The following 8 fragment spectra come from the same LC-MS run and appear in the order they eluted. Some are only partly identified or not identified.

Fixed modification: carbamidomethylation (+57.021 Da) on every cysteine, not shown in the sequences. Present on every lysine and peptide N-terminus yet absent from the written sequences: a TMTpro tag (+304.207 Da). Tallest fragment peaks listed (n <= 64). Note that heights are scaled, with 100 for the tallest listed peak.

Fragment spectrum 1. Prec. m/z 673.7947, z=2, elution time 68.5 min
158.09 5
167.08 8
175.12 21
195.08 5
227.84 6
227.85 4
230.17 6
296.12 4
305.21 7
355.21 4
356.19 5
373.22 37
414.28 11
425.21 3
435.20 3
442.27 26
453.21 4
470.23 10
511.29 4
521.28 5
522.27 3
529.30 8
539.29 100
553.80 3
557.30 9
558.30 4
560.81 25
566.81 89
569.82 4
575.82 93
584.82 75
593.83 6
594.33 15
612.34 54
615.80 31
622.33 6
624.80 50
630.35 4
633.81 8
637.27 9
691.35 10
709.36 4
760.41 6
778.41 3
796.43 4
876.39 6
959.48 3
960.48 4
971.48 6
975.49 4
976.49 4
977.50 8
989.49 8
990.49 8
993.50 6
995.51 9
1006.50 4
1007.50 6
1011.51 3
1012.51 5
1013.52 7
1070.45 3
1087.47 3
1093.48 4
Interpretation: HST(ph)PS(ph)PTR, fairly high, 95%
Elemental formula: C44[13C]7H86N14[15N]2O22P2 | Error: -0.4 ppm | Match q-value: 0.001
Identified fragments: 175.12 is y1 | 373.22 is y3 | 637.27 is y5 | 442.27 is b1 | 529.30 is b2 | 158.09 is y1-17 | 355.21 is y3-18 | 356.19 is y3-17 | 539.29 is y5-98 | 511.29 is b2-18 | 612.34 is b3-98 | 876.39 is b5-98 | 414.28 is a1 | 624.80 is parent-98^2 | 305.21 is intact tag

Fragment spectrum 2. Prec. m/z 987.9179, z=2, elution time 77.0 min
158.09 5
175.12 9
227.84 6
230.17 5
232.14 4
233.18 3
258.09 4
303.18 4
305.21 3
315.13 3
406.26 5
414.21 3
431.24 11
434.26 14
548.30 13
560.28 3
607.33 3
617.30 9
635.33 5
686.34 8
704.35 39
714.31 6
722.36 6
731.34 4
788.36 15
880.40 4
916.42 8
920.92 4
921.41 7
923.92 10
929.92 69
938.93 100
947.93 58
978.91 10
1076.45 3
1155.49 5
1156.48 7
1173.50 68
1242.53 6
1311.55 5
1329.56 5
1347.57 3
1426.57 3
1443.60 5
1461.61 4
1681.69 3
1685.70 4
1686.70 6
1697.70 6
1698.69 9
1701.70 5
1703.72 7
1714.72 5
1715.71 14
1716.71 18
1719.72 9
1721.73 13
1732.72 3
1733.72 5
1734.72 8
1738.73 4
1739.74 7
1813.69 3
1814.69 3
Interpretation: ENSS(ph)PCQGNGEQAGR, high, 99%
Elemental formula: C67[13C]7H121N24[15N]2O33PS | Error: -0.5 ppm
Identified fragments: 175.12 is y1 | 232.14 is y2 | 303.18 is y3 | 431.24 is y4 | 560.28 is y5 | 617.30 is y6 | 731.34 is y7 | 788.36 is y8 | 916.42 is y9 | 1076.45 is y10 | 1173.50 is y11 | 434.26 is b1 | 548.30 is b2 | 635.33 is b3 | 158.09 is y1-17 | 414.21 is y4-17 | 714.31 is y7-17 | 1155.49 is y11-18 | 1156.48 is y11-17 | 1242.53 is y12-98 | 1329.56 is y13-98 | 1443.60 is y14-98 | 704.35 is b4-98 | 406.26 is a1 | 607.33 is a3 | 938.93 is parent-98^2 | 978.91 is parent-18^2 | 258.09 is PC internal | 315.13 is GEQ internal | 305.21 is intact tag

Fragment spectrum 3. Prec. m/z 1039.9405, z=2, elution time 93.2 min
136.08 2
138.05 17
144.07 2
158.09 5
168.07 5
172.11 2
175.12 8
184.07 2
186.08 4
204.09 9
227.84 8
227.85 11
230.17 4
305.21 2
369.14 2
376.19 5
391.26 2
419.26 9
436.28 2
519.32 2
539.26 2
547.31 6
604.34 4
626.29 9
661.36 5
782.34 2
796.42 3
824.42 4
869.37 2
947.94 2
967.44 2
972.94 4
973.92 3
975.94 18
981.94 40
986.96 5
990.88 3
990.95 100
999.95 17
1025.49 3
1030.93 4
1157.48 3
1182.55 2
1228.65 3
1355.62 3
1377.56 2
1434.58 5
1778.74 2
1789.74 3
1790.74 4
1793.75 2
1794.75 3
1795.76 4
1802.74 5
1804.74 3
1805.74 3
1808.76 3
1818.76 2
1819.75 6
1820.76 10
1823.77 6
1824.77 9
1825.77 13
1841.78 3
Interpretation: NQGGYGGSSSSS(ph)SYGSGR, low, 45%; alternatively NQGGYGGSSSS(ph)SSYGSGR, very low, 35%; alternatively NQGGYGGSSS(ph)SSSYGSGR, very low, 15%
Identified fragments, taking the likeliest candidate: 175.12 is y1 | 376.19 is y4 | 539.26 is y5 | 626.29 is y6 | 419.26 is b1 | 547.31 is b2 | 604.34 is b3 | 661.36 is b4 | 824.42 is b5 | 1025.49 is b8 | 158.09 is y1-17 | 782.34 is y8-98 | 869.37 is y9-98 | 1157.48 is y13-98 | 1377.56 is y15-98 | 1434.58 is y16-98 | 1355.62 is b12-98 | 391.26 is a1 | 519.32 is a2 | 796.42 is a5 | 990.95 is parent-98^2 | 1030.93 is parent-18^2 | 136.08 is Y immonium | 305.21 is intact tag

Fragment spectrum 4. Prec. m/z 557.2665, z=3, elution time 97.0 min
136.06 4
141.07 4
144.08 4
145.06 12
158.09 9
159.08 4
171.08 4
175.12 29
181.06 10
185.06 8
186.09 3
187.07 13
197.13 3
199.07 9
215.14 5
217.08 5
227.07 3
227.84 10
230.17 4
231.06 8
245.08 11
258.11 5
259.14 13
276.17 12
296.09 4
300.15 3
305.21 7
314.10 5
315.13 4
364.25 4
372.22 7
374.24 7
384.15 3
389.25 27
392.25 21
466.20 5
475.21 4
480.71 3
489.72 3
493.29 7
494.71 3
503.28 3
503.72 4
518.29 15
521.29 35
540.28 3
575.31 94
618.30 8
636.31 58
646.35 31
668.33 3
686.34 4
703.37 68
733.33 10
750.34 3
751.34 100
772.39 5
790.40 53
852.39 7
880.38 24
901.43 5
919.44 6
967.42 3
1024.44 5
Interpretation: SEDDESGAGELTR, high, 99%
Elemental formula: C60[13C]7H109N17[15N]2O30 | Error: +0.8 ppm | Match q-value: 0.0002
Identified fragments: 175.12 is y1 | 276.17 is y2 | 389.25 is y3 | 518.29 is y4 | 575.31 is y5 | 646.35 is y6 | 703.37 is y7 | 790.40 is y8 | 919.44 is y9 | 392.25 is b1 | 521.29 is b2 | 636.31 is b3 | 751.34 is b4 | 880.38 is b5 | 967.42 is b6 | 1024.44 is b7 | 158.09 is y1-17 | 259.14 is y2-17 | 372.22 is y3-17 | 686.34 is y7-17 | 772.39 is y8-18 | 901.43 is y9-18 | 503.28 is b2-18 | 618.30 is b3-18 | 733.33 is b4-18 | 364.25 is a1 | 493.29 is a2 | 852.39 is a5 | 145.06 is SG internal | 159.08 is GE-28 internal | 186.09 is GAG internal | 187.07 is GE internal | 197.13 is LT-18 internal | 199.07 is ES-18 internal | 215.14 is LT internal | 217.08 is ES internal | 227.07 is ED-18 internal | 231.06 is DD internal | 245.08 is ED internal | 258.11 is AGE internal | 300.15 is GEL internal | 315.13 is GAGE internal | 305.21 is intact tag

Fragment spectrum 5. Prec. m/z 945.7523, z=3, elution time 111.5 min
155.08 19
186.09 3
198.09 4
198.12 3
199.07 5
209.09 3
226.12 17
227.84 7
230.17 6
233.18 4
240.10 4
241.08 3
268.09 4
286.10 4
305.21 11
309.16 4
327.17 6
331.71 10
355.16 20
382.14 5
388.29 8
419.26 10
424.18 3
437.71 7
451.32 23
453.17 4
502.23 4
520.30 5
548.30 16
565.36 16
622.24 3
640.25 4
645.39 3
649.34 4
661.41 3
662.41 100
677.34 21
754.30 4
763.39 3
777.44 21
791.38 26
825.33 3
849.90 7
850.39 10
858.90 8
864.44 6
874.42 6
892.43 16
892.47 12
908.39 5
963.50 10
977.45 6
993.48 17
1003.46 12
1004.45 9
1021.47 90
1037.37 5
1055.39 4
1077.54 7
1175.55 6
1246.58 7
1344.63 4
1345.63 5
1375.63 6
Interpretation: NEENTEPGAES(ph)SENADDPNK, low, 50%; alternatively NEENTEPGAESS(ph)ENADDPNK, low, 50%
Identified fragments, taking the likeliest candidate: 451.32 is y1 | 565.36 is y2 | 662.41 is y3 | 331.71 is y3^2 | 777.44 is y4 | 892.47 is y5 | 963.50 is y6 | 1077.54 is y7 | 419.26 is b1 | 548.30 is b2 | 677.34 is b3 | 791.38 is b4 | 892.43 is b5 | 1021.47 is b6 | 1175.55 is b8 | 1246.58 is b9 | 1375.63 is b10 | 645.39 is y3-17 | 858.90 is y14-98^2 | 874.42 is b5-18 | 1003.46 is b6-18 | 1004.45 is b6-17 | 520.30 is a2 | 649.34 is a3 | 763.39 is a4 | 864.44 is a5 | 993.48 is a6 | 155.08 is PG internal | 186.09 is NA internal | 226.12 is PGA internal | 355.16 is EPGA internal | 305.21 is intact tag

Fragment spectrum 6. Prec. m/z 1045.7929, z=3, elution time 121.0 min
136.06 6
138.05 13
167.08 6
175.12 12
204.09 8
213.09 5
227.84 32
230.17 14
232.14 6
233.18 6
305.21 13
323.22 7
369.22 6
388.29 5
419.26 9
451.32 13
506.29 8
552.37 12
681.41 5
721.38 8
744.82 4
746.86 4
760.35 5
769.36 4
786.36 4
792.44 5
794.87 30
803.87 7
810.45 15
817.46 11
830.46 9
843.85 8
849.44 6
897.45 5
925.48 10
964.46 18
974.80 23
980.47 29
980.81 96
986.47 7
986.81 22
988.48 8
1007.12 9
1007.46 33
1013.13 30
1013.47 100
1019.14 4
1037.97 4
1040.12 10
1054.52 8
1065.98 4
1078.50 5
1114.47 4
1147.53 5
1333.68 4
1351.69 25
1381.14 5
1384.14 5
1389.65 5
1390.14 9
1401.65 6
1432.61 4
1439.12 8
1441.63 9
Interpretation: NSSQQDNS(ph)SRES(ph)PSLEDEETK, low, 55%; alternatively NSSQQDNSS(ph)RES(ph)PSLEDEETK, low, 40%
Identified fragments, taking the likeliest candidate: 451.32 is y1 | 552.37 is y2 | 681.41 is y3 | 810.45 is y4 | 925.48 is y5 | 1054.52 is y6 | 1351.69 is y9 | 419.26 is b1 | 506.29 is b2 | 721.38 is b4 | 849.44 is b5 | 964.46 is b6 | 1078.50 is b7 | 744.82 is b10^2 | 792.44 is y4-18 | 1333.68 is y9-18 | 1147.53 is b8-98 | 760.35 is b11-98^2 | 843.85 is b12-98^2 | 1114.47 is b17-98^2 | 1013.13 is parent-98^3 | 1040.12 is parent-17^3 | 305.21 is intact tag | 1013.47 is parent-98^3 M+1

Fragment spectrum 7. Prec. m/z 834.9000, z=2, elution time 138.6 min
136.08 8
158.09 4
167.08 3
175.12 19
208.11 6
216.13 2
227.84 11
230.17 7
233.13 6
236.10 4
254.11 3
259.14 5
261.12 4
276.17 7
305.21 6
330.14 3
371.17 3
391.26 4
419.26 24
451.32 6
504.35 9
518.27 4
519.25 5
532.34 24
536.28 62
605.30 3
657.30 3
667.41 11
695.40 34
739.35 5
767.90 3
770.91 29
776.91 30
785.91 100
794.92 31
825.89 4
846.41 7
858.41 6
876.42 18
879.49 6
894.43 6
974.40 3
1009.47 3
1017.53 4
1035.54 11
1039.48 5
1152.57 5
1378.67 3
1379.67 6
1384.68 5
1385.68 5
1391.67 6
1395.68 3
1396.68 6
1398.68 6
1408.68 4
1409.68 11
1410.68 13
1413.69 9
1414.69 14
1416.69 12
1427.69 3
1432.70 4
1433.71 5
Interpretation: NLYPSSS(ph)PYTR, fairly high, 95%
Elemental formula: C65[13C]7H111N16[15N]2O25P | Error: -1.6 ppm | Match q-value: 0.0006
Identified fragments: 175.12 is y1 | 276.17 is y2 | 536.28 is y4 | 974.40 is y8 | 419.26 is b1 | 532.34 is b2 | 695.40 is b3 | 879.49 is b5 | 158.09 is y1-17 | 259.14 is y2-17 | 518.27 is y4-18 | 519.25 is y4-17 | 605.30 is y5-98 | 876.42 is y8-98 | 1039.48 is y9-98 | 1152.57 is y10-98 | 1035.54 is b7-98 | 391.26 is a1 | 504.35 is a2 | 667.41 is a3 | 785.91 is parent-98^2 | 825.89 is parent-18^2 | 233.13 is YP-28 internal | 261.12 is YP internal | 136.08 is Y immonium | 305.21 is intact tag

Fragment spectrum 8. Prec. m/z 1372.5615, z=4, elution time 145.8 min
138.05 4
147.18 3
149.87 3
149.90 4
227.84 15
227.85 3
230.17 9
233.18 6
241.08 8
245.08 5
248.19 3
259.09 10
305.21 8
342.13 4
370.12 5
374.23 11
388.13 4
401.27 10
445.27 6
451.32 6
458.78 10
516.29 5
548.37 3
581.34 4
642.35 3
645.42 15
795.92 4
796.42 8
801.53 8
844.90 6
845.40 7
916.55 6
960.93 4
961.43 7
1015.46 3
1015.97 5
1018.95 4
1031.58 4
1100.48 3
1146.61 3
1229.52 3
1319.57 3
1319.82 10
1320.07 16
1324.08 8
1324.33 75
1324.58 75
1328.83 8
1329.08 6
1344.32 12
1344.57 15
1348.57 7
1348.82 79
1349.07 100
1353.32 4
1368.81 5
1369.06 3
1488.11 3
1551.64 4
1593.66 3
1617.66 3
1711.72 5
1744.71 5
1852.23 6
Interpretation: S(ph)AAGS(ph)EKEEEPEDEEEEEEEEEYDEEEEEEDDDRPPK, fairly high, 90%
Elemental formula: C200[13C]21H333N45[15N]6O106P2 | Error: -1.2 ppm | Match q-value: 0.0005
Identified fragments: 451.32 is y1 | 548.37 is y2 | 645.42 is y3 | 801.53 is y4 | 401.27 is y4^2 | 916.55 is y5 | 458.78 is y5^2 | 1031.58 is y6 | 516.29 is y6^2 | 1146.61 is y7 | 960.93 is y13^2 | 1551.64 is y22^2 | 1349.07 is y19-18^2 | 445.27 is b2-98 | 844.90 is b10-98^2 | 1015.46 is b13-98^2 | 342.13 is PED internal | 370.12 is EEE-18 internal | 388.13 is EEE internal | 305.21 is intact tag | 845.40 is b10-98^2 M+1 | 961.43 is y13^2 M+1 | 1015.97 is b13-98^2 M+1

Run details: The sample was prepared from Homo sapiens. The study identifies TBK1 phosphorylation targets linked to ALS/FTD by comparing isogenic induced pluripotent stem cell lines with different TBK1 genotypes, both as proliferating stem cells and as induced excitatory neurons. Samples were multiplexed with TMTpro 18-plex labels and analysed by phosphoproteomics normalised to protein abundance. Sample details: method: TMTpro 18-plex, Orbitrap HCD MS2. Enzyme: trypsin. Peptides were fragmented with HCD.